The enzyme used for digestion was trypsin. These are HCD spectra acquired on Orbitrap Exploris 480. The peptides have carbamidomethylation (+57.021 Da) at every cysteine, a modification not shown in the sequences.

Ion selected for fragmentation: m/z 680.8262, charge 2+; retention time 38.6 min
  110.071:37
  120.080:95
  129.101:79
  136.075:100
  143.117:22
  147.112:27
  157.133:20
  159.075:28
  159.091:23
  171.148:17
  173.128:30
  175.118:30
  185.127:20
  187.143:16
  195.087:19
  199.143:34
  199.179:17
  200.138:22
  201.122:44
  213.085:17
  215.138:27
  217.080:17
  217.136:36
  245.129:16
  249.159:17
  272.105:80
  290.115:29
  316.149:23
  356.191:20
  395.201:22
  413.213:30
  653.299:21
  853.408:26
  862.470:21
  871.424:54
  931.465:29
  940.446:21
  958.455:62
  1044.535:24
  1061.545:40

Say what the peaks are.
imm. F at 120.080, b3-H2O at 272.105, y9 at 958.455, y8 at 871.424, y2-H2O at 201.122, imm. H at 110.071, MI-CO internal at 217.136, y4 at 413.213, b3 at 290.115, b2 at 159.075, y8-H2O at 853.408, y4-H2O at 395.201, PDFVGH internal at 653.299, y9-H2O at 940.446, y3 at 356.191, GH internal at 195.087, PD internal at 213.085, MI internal at 245.129

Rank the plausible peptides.
ASMISPDFVGHTV
Conf.: fairly confident